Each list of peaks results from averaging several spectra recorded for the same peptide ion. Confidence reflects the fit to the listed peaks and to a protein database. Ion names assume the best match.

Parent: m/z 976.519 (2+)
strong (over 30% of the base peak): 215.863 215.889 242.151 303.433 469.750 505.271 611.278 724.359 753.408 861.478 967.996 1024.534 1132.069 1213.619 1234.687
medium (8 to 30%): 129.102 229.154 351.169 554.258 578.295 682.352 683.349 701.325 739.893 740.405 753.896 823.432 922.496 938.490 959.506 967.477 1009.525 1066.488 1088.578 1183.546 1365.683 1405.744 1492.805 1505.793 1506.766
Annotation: 351.169 (y3 +GM(ox)K); 578.295 (y5 +LN); 861.478 (y8 +GLI); 1024.534 (y9 +Y); 1234.687 (y11 +PI); 1405.744 (y13 +GN); 1492.805 (y14 +S); 242.151 (b3 +GLA); 129.102 (y1-18); 701.325 (b8-17); 967.996 (prec-17^2)
Hits:
1) GLAFASGNPIYGLILNGM(ox)K | strong
PTMs: oxidation on M18
Formula: C89H142N22O25S
Theoretical neutral mass: 1951.0237 Da
Share of listed intensity explained: 29%
Species: Escherichia coli
Residues whose order the peaks leave open: G1-A3, F4-A5, G7-N8, P9-I10, G12-I14, L15-N16, G17-K19

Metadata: Organism(s): Escherichia coli. The spectra were recorded with HCD fragmentation.